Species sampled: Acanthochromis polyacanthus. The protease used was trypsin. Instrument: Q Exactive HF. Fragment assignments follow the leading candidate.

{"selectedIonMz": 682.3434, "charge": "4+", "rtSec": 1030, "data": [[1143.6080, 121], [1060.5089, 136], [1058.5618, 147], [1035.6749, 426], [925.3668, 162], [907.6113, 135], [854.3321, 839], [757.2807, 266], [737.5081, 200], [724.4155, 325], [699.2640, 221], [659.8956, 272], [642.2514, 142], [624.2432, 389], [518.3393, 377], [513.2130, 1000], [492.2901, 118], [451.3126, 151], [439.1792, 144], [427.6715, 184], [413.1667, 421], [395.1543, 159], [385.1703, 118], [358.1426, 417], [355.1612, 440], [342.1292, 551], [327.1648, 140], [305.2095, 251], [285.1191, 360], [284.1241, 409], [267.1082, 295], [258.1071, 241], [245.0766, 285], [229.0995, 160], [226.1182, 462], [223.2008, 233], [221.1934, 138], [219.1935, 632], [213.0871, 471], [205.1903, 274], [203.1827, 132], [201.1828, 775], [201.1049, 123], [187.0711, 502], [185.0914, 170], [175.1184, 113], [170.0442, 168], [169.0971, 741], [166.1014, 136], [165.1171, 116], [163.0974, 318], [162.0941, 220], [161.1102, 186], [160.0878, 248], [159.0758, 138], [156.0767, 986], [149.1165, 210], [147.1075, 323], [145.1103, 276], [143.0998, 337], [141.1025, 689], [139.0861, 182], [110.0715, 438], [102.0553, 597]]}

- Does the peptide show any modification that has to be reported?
  Yes. Present: an iTRAQ 8-plex tag on the N-terminus and an iTRAQ 8-plex tag on K1.

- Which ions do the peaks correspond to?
  102.0553: immonium E, 110.0715: immonium H, 156.0767: y1, 226.1182: internal PAG, 258.1071: internal AGE, 267.1082: y2-H2O, 284.1241: internal PAD, 285.1191: y2, 305.2095: cleaved tag, 342.1292: internal DEP, 355.1612: internal EPAG, 358.1426: internal EPM, 413.1667: internal PADE, 427.6715: y7²⁺, 439.1792: internal PDEP, 513.2130: y4, 518.3393: b4²⁺, 624.2432: y5-H2O, 642.2514: y5, 659.8956: b7²⁺, 699.2640: internal PDEPME, 724.4155: b8²⁺, 737.5081: b1, 757.2807: y6, 854.3321: y7, 907.6113: b3, 925.3668: y8, 1035.6749: b4

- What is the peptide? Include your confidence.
  (itraq8)-K(itraq8)VAQPADEPAGEAPDEPMEH - almost certain